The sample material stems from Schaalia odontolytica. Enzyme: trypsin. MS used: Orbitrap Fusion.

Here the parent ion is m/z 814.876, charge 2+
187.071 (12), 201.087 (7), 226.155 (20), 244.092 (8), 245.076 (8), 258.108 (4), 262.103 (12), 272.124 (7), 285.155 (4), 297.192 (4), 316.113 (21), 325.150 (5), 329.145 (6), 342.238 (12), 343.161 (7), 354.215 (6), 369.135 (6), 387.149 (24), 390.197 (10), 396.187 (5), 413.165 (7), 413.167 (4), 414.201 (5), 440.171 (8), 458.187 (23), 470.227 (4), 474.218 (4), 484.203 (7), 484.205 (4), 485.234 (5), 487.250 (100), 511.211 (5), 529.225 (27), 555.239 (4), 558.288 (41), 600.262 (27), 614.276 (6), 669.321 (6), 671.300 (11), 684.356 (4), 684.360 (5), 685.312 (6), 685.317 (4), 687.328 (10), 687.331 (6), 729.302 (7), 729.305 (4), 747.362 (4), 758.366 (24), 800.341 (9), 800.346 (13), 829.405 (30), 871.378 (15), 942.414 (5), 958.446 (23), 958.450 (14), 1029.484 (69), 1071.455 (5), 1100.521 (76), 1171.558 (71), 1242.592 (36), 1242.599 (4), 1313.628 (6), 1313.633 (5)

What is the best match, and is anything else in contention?
ADEAAAAAEAAEAPKQD
Posterior probability: 99%

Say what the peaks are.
{"y2": 262.103, "y3": 390.197, "y4": 487.250, "y5": 558.288, "y6": 687.331, "y7": 758.366, "y8": 829.405, "y9": 958.446, "y10": 1029.484, "y11": 1100.521, "y12": 1171.558, "y13": 1242.599, "y14": 1313.633, "b2": 187.071, "b3": 316.113, "b4": 387.149, "b5": 458.187, "b6": 529.225, "b7": 600.262, "b8": 671.300, "b9": 800.341, "b10": 871.378, "b11": 942.414, "b12": 1071.455, "y2-H2O": 244.092, "y2-NH3": 245.076, "y4-NH3": 470.227, "y6-H2O": 669.321, "b6-H2O": 511.211, "int EA": 201.087, "int PK": 226.155, "int EAA": 272.124, "int AAAA": 285.155, "int APK": 297.192, "int EAAA": 343.161, "int PKQ": 354.215}